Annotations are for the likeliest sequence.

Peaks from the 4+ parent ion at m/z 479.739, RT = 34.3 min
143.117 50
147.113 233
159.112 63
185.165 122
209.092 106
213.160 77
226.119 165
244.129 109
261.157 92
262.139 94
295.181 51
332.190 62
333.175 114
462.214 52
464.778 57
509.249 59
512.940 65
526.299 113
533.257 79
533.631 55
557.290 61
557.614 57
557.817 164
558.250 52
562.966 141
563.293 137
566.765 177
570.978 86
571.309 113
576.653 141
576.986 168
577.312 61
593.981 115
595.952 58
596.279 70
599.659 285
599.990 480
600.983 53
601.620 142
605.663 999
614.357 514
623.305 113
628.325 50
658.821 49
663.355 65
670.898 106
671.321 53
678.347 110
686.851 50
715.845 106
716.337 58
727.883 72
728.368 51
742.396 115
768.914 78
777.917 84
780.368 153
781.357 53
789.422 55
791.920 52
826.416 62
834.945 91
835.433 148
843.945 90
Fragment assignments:
y1: 147.11
y2-H2O: 244.13
y2: 262.14
y3: 333.18
y4: 462.21
y9^2: 509.25
y5: 533.26
y10-NH3^2: 558.25
y10^2: 566.77
y16^3: 601.62
y11^2: 623.31
b11^2: 628.33
y12^2: 658.82
y13^2: 715.85
y14^2: 780.37
Sequence: LDKENAIDRAEQAEADK
Match probability: 50%
Runners-up: LDKENALDRAEQAEADK, probability 50%
The sequence fits with Ile and with Leu.
Neutral mass: 1914.927 Da

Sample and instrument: The specimen is from Mus musculus. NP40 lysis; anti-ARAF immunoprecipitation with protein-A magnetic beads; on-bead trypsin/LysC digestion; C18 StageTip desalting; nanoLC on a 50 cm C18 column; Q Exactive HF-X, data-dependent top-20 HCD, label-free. Sample conditions: strain: NRAS-mutated mouse melanoma cells; material: cultured melanoma cells; medium: HAM F-12 with 10% fetal bovine serum; extract: anti-ARAF immunoprecipitation, on-bead tryptic digest. Proteins were proteolysed with trypsin. Tandem mass spectra were obtained on Q Exactive HF-X by means of HCD fragmentation.